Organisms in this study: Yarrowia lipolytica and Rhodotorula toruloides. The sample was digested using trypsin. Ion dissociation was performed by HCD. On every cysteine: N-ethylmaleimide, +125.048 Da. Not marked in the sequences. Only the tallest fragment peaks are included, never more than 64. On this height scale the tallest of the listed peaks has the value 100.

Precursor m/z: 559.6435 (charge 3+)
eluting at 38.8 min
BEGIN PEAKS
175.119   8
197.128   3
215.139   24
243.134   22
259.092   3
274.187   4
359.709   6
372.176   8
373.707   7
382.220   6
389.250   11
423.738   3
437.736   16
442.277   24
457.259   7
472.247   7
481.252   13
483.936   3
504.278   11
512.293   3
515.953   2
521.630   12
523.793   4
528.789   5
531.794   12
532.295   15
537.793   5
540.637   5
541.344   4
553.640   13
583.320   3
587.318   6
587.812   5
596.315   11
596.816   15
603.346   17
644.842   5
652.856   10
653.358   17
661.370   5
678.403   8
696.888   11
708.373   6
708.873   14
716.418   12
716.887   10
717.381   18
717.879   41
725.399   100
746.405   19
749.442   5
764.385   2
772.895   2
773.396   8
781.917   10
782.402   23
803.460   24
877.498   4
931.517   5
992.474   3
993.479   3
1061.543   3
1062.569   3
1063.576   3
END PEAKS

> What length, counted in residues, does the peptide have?
The peptide is 16 residues long.

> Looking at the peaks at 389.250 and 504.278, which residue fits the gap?
A residue mass of 115.027, that of aspartate (D), matches the observed gap of 115.028.

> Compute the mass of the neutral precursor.
Computed: 1675.909 Da. Method: (m/z − 1.00728) × 3.

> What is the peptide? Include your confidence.
GGIGARPHQSLVDTLR (99%)

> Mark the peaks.
175.119 (y1), 389.250 (y3), 504.278 (y4), 603.346 (y5), 803.460 (y7), 931.517 (y8), 583.320 (y10 2+), 661.370 (y11 2+), 696.888 (y12 2+), 725.399 (y13 2+), 483.936 (y13 3+), 521.630 (y14 3+), 540.637 (y15 3+), 512.293 (b6), 746.405 (b8), 373.707 (b8 2+), 437.736 (b9 2+), 481.252 (b10 2+), 537.793 (b11 2+), 644.842 (b13 2+), 457.259 (y8-H2O 2+), 652.856 (y11-NH3 2+), 716.887 (y13-NH3 2+), 472.247 (b10-H2O 2+), 528.789 (b11-H2O 2+), 553.640 (parent-H2O 3+), 197.128 (internal TL-H2O), 215.139 (internal TL), 382.220 (internal GARP)